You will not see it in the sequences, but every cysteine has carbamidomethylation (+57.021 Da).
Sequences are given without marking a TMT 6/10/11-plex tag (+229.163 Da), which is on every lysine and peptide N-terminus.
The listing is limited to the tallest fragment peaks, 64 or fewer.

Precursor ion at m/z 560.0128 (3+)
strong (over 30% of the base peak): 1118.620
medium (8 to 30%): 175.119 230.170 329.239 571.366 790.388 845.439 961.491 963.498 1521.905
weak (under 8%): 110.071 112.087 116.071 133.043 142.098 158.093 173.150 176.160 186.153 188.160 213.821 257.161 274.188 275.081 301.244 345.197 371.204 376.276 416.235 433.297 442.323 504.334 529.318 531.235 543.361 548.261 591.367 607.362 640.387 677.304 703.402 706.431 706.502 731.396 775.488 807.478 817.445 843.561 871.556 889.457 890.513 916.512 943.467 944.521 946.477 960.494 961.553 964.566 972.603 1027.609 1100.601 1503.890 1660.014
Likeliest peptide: KFHTVSGSK (0.90)
Modified residues: only the fixed ones
Formula: C68[13C]12H131N16[15N]3O19
Theoretical neutral mass: 1677.0182 Da
Precursor error: -1.0 ppm
Share of listed intensity explained: 13%
Bond coverage: 4 of 8
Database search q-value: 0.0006
Protein: Heterogeneous nuclear ribonucleoprotein A/B (HNRNPAB, Q99729)
Species: Homo sapiens
Order taken from the database: K1-H3, S6-S8
Fragment annotation: 376.276 -> y1 +K, 607.362 -> y4 +SGS, 706.431 -> y5 +V, 807.478 -> y6 +T, 871.556 -> b3 +KFH, 972.603 -> b4 +T, 706.502 -> a2, 843.561 -> a3, 110.071 -> immonium H, 230.170 -> whole tag

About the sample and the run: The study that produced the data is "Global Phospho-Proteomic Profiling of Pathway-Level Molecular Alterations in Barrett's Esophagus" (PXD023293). This one is from Homo sapiens. Proteins were digested with trypsin. MS/MS acquired on Q Exactive HF-X. The software merged each recognised isotope cluster into one peak at charge 1.